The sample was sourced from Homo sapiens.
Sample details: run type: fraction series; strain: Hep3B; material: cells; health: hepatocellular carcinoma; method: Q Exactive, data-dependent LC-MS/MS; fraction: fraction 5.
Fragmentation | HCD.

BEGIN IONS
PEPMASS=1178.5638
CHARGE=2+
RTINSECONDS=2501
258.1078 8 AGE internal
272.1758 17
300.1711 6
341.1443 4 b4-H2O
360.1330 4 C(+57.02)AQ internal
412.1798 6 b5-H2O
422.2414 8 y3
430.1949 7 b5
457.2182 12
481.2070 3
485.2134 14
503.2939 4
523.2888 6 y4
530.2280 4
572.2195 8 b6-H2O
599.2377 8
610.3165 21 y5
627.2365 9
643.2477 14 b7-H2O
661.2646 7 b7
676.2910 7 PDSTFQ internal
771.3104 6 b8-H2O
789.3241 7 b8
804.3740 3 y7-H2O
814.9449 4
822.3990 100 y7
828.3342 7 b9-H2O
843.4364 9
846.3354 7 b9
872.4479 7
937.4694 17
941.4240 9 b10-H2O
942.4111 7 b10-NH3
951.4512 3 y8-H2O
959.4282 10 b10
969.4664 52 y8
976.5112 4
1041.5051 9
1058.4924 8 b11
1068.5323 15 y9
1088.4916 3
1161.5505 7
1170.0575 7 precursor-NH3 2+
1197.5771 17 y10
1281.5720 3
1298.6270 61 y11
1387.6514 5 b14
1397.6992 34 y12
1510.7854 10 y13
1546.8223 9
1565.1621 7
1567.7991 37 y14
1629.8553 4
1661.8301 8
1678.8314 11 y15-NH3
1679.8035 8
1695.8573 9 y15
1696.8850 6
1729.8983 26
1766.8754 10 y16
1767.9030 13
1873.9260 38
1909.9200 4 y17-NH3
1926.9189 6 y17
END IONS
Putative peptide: TAGEAC(+57.02)AQGLVTEVFPDSTFQK (confident)
Molecular formula: C102H158N26O36S
Calculated monoisotopic mass: 2355.1053 Da
Mass error: +3.3 ppm
Matched intensity: 68%
From protein: Enoyl-CoA delta isomerase 2 (ECI2, O75521)
Order taken from the database: T1-A5, P16-D17, F20-K22